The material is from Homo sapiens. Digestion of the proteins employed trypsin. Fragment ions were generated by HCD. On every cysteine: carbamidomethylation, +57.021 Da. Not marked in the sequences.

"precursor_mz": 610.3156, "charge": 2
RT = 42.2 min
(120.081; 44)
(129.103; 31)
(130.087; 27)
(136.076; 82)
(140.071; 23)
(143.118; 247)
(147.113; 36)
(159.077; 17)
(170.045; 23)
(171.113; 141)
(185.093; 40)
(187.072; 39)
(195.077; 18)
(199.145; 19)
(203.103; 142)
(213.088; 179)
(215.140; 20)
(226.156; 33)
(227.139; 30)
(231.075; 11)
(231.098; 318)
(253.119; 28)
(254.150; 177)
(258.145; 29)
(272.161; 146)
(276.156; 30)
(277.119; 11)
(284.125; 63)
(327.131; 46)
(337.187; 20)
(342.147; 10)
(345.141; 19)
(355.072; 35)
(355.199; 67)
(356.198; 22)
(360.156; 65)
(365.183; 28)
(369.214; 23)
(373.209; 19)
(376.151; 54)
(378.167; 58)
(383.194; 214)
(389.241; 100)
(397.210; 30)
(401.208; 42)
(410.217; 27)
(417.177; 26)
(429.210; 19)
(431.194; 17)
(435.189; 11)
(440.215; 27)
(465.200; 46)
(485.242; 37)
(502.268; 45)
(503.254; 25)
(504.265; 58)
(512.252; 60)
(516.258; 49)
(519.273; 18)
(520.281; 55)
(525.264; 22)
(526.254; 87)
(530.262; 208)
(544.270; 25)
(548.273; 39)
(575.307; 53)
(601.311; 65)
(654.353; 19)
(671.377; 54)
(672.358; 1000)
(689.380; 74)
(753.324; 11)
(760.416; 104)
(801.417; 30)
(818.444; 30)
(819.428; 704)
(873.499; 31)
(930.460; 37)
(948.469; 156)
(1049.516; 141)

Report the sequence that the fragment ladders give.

A neutral mass of 1218.617 Da follows from the precursor at m/z 610.3156 with charge 2+.

In the y series, reading runs from the C-terminus and begins at water plus a proton (19.018):
y1 147.113: +128.095 = K
y2 276.156: +129.043 = maybe E
y3 389.241: +113.085 = L/I
y4 504.265: +115.024 = D
y5 575.307: +71.042 = A
y6 672.358: +97.051 = P
y7 819.428: +147.070 = F
y8 948.469: +129.041 = E
y9 1049.516: +101.047 = T
Remaining mass between the last y ion and MH+: 170.11 = possibly A + V, or G + L/I (order not shown)

b series, read from the N-terminus, starting from a proton (1.007):
b2 171.113: +170.106 = possibly A + V, or G + L/I (order not shown)
b3 272.161: +101.048 = T
b4 401.208: +129.047 = E
b5 548.273: +147.065 = F

Sequence with mass gaps: [170.106 Da]TEFPADL[129.043 Da]K. Any L could be I.

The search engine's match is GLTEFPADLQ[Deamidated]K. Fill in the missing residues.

GL weighs 170.106, for the gap of 170.106.
Q[Deamidated] weighs 129.043, for the gap of 129.043.
The peptide's calculated mass is 1218.613 Da.

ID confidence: very high, 99%
Fragment ions: F immonium (120.081), y1-H2O (129.103), y1-NH3 (130.087), a2 (143.118), y1 (147.113), internal AD-CO (159.077), b2 (171.113), internal AD (187.072), internal TE-CO (203.103), internal TE-H2O (213.088), internal LT (215.140), internal TE (231.098), b3-H2O (254.150), y2-H2O (258.145), b3 (272.161), y2 (276.156), internal EF (277.119), internal PAD (284.125), internal TEF-H2O (360.156), a4 (373.209), internal TEF (378.167), b4-H2O (383.194), y3 (389.241), internal PADL (397.210), b4 (401.208), y7++ (410.217), internal FPAD (431.194), y4 (504.265), y9-H2O++ (516.258), a5 (520.281), y9++ (525.264), internal PADLQ[Deamidated] (526.254), b5-H2O (530.262), b5 (548.273), y5 (575.307), prec-H2O++ (601.311), y6-H2O (654.353), y6 (672.358), y7-H2O (801.417), y7 (819.428), y8-H2O (930.460), y8 (948.469), y9 (1049.516)